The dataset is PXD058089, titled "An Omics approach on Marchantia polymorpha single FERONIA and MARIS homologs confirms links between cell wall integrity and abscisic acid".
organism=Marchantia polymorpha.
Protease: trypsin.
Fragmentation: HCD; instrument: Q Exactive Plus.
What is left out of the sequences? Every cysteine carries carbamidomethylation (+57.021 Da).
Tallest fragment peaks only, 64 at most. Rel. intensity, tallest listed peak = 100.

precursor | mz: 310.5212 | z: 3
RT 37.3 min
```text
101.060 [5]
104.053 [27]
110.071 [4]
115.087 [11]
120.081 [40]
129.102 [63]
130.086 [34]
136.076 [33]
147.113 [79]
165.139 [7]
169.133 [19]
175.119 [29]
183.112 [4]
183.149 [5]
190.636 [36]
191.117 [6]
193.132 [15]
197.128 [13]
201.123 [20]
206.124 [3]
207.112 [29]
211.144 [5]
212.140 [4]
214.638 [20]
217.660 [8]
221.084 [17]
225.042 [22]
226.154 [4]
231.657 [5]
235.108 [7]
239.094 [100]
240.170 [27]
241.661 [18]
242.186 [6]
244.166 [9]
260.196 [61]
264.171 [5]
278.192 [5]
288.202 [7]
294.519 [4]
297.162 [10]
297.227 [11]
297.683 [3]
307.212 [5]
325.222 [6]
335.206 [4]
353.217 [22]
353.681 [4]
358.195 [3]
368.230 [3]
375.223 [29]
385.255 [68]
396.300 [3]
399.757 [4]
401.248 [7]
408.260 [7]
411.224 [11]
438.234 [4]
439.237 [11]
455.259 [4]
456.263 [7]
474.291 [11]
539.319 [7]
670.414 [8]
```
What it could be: {"MKPVVDIK": "99%"}
Modified residues: none
Theoretical neutral mass: 928.5416 Da
Mass error: +0.2 ppm
Matched intensity: 34%
Protein match: Elongation factor Ts, mitochondrial (EFTS, A0A176WAV9)
Order taken from the database: P3-V4
Interpreted peaks: 147.113 is y1, 129.102 is y1-H2O, 260.196 is y2, 130.086 is y1-NH3, 375.223 is y3, 104.053 is immonium M, 474.291 is y4, 411.224 is internal PVVD, 439.237 is b4-NH3, 670.414 is y6, 456.263 is b4, 325.222 is internal KPV, 242.186 is y2-H2O, 399.757 is y7(2+), 358.195 is y3-NH3